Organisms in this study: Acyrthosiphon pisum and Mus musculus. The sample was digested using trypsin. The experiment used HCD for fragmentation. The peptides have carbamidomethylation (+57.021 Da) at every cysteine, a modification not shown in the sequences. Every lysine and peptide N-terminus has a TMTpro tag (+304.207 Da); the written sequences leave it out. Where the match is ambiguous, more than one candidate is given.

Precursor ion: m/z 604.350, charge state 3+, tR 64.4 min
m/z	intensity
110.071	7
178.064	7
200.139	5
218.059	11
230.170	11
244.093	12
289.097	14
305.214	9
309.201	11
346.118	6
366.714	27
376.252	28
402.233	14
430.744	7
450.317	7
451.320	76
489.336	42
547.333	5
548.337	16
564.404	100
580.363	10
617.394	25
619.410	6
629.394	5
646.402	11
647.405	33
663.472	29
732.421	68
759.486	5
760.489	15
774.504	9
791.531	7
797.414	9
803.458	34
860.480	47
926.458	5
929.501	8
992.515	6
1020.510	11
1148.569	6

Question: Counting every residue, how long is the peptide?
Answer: Peptide length = 11 residues.

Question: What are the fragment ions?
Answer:
y1 +K 451.320
y2 +L 564.404
y3 +V 663.472
y4 +Q 791.531
b1 +A 376.252
b2 +I 489.336
b3 +Q 617.394
b4 +D 732.421
b5 +A 803.458
b6 +G 860.480
b7 +C 1020.510
b8 +Q 1148.569
y4-17 774.504
a7 992.515
int. GC 218.059
int. QD 244.093
int. CQ 289.097
int. GCQ 346.118
intact tag 305.214

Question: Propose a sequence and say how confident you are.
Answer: AIQDAGCQVLK (prob. 99%)

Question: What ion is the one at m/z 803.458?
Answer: At m/z 803.458: b5, corresponding to the first 5 residues (AIQDA), charge 1+.

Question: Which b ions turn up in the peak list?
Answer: b1, b2, b3, b4, b5, b6, b7 and b8.